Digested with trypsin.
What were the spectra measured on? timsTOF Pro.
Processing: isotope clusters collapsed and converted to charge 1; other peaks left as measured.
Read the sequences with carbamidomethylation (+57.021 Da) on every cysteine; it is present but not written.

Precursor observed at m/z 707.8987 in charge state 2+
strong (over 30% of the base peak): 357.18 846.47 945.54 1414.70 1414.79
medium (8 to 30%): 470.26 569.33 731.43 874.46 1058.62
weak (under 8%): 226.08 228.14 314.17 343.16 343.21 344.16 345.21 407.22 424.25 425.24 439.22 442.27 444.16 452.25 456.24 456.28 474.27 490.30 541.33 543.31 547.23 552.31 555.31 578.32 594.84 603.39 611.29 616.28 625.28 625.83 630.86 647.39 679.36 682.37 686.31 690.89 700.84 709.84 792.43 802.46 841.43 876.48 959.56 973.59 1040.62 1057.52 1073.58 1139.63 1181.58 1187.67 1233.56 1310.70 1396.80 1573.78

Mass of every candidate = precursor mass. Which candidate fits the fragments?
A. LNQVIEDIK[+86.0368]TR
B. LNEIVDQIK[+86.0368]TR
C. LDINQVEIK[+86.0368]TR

Answer B: LNEIVDQIK[+86.0368]TR.

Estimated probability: 90%
Annotated peaks: y3 490.30, y4 603.39, y5 731.43, y6 846.47, y7 945.54, y8 1058.62, y9 1187.67, b2 228.14, b3 357.18, b4 470.26, b5 569.33, b9 1139.63, y8-H2O 1040.62, b4-H2O 452.25, b5-NH3 552.31, a5 541.33, p 1414.79, int QIK[+86.0368] 456.28